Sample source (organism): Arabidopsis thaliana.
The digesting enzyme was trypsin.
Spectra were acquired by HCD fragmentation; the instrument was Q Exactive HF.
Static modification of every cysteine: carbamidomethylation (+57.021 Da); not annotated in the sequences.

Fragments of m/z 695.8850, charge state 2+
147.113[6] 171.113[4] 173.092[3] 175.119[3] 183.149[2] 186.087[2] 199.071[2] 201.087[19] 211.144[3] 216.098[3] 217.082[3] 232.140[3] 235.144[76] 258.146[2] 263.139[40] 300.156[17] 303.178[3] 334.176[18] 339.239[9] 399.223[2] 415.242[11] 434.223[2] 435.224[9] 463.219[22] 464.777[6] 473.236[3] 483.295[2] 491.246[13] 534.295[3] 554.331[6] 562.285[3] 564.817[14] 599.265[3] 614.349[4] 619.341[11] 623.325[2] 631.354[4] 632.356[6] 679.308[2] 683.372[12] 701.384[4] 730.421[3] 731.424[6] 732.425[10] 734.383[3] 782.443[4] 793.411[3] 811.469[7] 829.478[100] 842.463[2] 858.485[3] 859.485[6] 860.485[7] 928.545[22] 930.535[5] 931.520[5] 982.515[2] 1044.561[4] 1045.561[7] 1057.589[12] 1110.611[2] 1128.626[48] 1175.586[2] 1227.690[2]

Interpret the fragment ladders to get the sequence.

The precursor's neutral mass is 1389.755 Da, given m/z 695.8850 and charge 2+.

The y ions, taken from the C-terminus, build up from water plus a proton (19.018):
y1 147.113: +128.095 = K
y 434.223: +287.110 = a gap consistent with T + W
y 491.246: +57.023 = G
y 619.341: +128.095 = K
y 732.425: +113.084 = L/I
y 829.478: +97.053 = P
y 928.545: +99.067 = V
y 1057.589: +129.044 = E
y 1128.626: +71.037 = A
y 1227.690: +99.064 = V
Gap between the last y ion and the whole peptide (MH+): 163.07 = Y

b series, N-terminal residue first, counted from a proton (1.007):
b2 263.139: +262.132 = a gap consistent with V + Y
b3 334.176: +71.037 = A
b4 463.219: +129.043 = E
b5 562.285: +99.066 = V

These singly charged ions give only part of the sequence: YVAEVPLKG<287.110>K. Read L as L or I.

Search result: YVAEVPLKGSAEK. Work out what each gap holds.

287.110 Da is SAE, whose residues add up to 287.112.
Calculated mass 1389.750 Da; observed 1389.755 Da.

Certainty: secure
Ion assignments: 147.11: y1 | 171.11: internal-VA | 173.09: internal-AE-CO | 183.15: internal-PL-CO | 201.09: internal-AE | 211.14: internal-PL | 216.10: internal-GSA | 235.14: a2 | 258.15: y2-H2O | 263.14: b2 | 300.16: internal-VAE | 334.18: b3 | 339.24: internal-PLK | 399.22: internal-VAEV | 415.24: y8++ | 434.22: y4 | 435.22: a4 | 463.22: b4 | 464.78: y9++ | 473.24: y5-H2O | 483.30: internal-PLKGS | 491.25: y5 | 534.30: a5 | 554.33: internal-PLKGSA | 562.29: b5 | 564.82: y11++ | 614.35: y12++ | 619.34: y6 | 732.43: y7 | 811.47: y8-H2O | 829.48: y8 | 928.55: y9 | 1057.59: y10 | 1110.61: y11-H2O | 1128.63: y11 | 1227.69: y12